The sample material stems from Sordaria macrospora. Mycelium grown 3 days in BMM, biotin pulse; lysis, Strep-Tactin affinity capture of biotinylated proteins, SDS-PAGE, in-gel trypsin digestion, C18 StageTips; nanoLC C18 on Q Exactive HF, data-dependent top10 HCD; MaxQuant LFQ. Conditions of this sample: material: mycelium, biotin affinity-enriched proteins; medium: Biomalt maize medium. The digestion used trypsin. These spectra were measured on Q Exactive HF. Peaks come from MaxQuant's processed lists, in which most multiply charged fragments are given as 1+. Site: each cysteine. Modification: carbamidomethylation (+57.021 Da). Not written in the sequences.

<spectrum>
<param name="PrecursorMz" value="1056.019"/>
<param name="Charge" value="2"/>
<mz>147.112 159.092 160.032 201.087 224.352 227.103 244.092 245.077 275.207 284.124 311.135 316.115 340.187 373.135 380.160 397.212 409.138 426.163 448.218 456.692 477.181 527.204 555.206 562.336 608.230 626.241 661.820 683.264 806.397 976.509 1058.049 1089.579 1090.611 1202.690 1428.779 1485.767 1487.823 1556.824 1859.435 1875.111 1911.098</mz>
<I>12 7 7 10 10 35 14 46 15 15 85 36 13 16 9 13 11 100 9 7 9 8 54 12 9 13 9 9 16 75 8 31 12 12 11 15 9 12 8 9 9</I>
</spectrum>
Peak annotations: 147.11 = y1, 275.21 = y2, 562.34 = y4, 806.40 = y6, 976.51 = y8, 1089.58 = y9, 1202.69 = y10, 1428.78 = y12, 1556.82 = y14, 311.14 = b3, 426.16 = b4, 555.21 = b5, 626.24 = b6, 683.26 = b7, 409.14 = b4-NH3, 608.23 = b6-H2O, 201.09 = internal EA, 227.10 = internal PE, 244.09 = internal QD, 245.08 = internal DE, 284.12 = internal GPE, 316.12 = internal DEA, 340.19 = internal PEI, 373.14 = internal QDE, 159.09 = Imm-W
Peptide: (-17.03)-QAQDEAGPEILGLEDTWKK [very high]
PTMs: cyclisation to pyroglutamate on the N-terminus; Theoretical neutral mass: 2110.0219 Da; Matched intensity: 82%; Bonds covered: 12 of 18; Taxon: Sordaria macrospora; Order not fixed by the main ion series: Q1-Q3, P8-E9, G12-L13, E14-D15, T16-W17